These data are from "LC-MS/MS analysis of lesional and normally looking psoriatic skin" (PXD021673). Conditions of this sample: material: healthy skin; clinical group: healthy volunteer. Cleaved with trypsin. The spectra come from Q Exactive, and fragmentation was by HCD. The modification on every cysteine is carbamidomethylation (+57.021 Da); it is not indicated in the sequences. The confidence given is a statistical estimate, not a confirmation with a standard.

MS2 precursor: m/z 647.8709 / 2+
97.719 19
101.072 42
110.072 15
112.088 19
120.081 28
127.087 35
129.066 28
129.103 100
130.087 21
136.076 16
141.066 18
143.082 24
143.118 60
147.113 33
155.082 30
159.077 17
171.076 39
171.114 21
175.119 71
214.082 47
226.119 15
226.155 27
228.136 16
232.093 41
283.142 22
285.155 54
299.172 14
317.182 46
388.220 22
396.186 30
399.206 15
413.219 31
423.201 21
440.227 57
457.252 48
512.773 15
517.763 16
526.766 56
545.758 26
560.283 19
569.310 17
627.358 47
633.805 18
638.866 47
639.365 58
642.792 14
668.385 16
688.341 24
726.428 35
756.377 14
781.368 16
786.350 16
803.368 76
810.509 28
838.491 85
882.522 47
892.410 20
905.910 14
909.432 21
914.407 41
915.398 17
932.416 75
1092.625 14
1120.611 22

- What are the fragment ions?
  - 175.12: y1 +R
- 457.25: y4 +PGQ
- 627.36: y6 +GL
- 726.43: y7 +V
- 882.52: y9 +GV
- 129.07: b2 +AG
- 668.39: b7
- 838.49: b9 +GL
- 440.23: y4-NH3
- 101.07: a2
- 638.87: precursor-H2O++
- 283.14: int(PGQ)
- 112.09: immonium R-NH3
- 639.37: precursor-H2O++ iso1

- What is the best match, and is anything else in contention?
  1) AGQRGVVGLPGQR - confident, 99%

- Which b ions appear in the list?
  b2, b7 and b9.

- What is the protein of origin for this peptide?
  Collagen alpha-1(I) chain (COL1A1, P02452), residues 955 to 967.

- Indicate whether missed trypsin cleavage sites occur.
  Cleavage did not occur after R4; the total is 1.